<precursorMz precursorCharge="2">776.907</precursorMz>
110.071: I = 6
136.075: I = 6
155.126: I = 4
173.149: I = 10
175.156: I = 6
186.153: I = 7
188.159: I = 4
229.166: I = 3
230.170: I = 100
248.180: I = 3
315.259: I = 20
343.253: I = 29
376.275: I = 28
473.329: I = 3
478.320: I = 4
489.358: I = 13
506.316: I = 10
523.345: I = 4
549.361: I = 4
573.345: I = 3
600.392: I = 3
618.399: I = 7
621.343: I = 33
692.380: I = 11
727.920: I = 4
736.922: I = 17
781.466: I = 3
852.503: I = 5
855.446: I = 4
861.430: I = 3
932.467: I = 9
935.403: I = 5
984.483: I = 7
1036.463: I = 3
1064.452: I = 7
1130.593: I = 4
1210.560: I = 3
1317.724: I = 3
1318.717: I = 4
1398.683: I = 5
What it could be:
1. (tmt)-LYDAY(ph)ELK(tmt) (almost certain, 99%)
Mods: a TMT 6/10/11-plex tag on the N-terminus, phosphorylation on Y5 and a TMT 6/10/11-plex tag on K8
Theoretical neutral mass: 1551.7992 Da
Matched intensity: 73%
Organism: Homo sapiens
Measured neutral mass: 1551.799 Da
Ions assigned: immonium Y 136.075, whole tag 230.170, a1 315.259, b1 343.253, y1 376.275, a2 478.320, y2 489.358, b2 506.316, y3-H2O 600.392, y3 618.399, b3 621.343, b4 692.380, parent-H3PO4(2+) 727.920, y4 861.430, y5 932.467, b5 935.403, a6 1036.463, b6 1064.452, y7 1210.560

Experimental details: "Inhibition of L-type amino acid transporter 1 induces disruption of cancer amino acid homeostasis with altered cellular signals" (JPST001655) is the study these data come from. Origin (species): Homo sapiens. Sample conditions: material: biliary tract cancer cells; strain: KKU-100; time: 15 min; extract: Fe(III)-IMAC phosphopeptide enrichment. The digest was prepared with trypsin. The measurements were made on Q Exactive.